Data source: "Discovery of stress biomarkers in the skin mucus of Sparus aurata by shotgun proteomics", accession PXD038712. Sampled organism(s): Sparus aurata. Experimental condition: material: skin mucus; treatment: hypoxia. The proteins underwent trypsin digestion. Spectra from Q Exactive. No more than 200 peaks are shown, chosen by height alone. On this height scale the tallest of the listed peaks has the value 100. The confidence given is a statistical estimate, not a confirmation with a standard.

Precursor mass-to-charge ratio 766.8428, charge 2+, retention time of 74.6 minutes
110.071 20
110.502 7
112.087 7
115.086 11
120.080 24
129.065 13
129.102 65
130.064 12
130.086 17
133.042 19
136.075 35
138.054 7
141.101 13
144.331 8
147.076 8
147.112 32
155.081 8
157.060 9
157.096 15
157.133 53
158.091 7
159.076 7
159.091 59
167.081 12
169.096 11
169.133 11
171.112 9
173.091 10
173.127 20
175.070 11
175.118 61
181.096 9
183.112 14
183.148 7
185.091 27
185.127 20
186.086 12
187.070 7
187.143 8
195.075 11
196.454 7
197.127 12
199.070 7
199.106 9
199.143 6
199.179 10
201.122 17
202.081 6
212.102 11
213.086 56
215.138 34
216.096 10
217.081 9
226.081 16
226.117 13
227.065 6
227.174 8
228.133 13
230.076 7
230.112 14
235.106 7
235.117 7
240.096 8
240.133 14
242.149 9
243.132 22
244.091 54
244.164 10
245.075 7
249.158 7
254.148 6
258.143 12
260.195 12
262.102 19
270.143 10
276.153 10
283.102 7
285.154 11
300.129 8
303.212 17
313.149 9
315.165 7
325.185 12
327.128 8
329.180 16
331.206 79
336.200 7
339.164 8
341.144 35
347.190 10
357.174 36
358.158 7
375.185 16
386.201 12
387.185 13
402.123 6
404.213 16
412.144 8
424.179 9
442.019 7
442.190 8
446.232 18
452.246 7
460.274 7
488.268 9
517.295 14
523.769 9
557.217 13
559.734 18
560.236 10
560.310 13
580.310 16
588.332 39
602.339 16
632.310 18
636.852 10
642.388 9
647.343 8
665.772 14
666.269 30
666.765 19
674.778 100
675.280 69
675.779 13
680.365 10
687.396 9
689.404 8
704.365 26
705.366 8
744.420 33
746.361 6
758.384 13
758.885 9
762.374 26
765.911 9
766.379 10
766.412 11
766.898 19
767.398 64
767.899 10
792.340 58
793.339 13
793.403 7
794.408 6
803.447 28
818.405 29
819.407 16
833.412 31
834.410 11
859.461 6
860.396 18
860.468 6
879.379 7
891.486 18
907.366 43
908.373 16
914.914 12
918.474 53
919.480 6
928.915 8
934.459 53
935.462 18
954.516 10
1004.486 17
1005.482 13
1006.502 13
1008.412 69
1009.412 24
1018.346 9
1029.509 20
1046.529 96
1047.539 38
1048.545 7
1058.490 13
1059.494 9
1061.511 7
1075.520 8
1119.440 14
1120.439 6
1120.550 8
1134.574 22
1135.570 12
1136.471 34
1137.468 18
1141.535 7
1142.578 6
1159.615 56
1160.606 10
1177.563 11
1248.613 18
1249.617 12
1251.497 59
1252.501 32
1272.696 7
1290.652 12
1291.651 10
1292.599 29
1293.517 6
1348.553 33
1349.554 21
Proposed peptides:
  ALPDQTDC(cam)WDGVR [almost certain, 99%]
Molecular formula: C64H97N19O23S
Calculated mass: 1531.6725 Da
Precursor error: -1.0 ppm
Share of listed intensity explained: 31%
Cleavages seen: 10 of 12
From protein: Thymocyte nuclear protein 1 (THYN1, A0A671WS41)
Peak identities: 112.087 -> imm(R-NH3), 133.042 -> imm(C(cam)), 157.133 -> a2, 158.091 -> y1-NH3, 159.091 -> imm(W), 175.118 -> y1, 185.127 -> b2, 331.206 -> y3, 341.144 -> int(PDQ), 442.190 -> int(PDQT), 446.232 -> y4, 557.217 -> int(PDQTD), 559.734 -> y9-H2O^2, 560.236 -> y9-H2O^2 13C, 632.310 -> y5, 665.772 -> y11-H2O^2, 666.269 -> y11-NH3^2, 666.765 -> y11-NH3^2 13C, 674.778 -> y11^2, 675.280 -> y11^2 13C, 675.779 -> y11^2 13C2, 792.340 -> y6, 793.339 -> y6 13C, 907.366 -> y7, 908.373 -> y7 13C, 1008.412 -> y8, 1009.412 -> y8 13C, 1119.440 -> y9-NH3, 1120.439 -> y9-NH3 13C, 1136.471 -> y9, 1137.468 -> y9 13C, 1251.497 -> y10, 1252.501 -> y10 13C, 1348.553 -> y11, 1349.554 -> y11 13C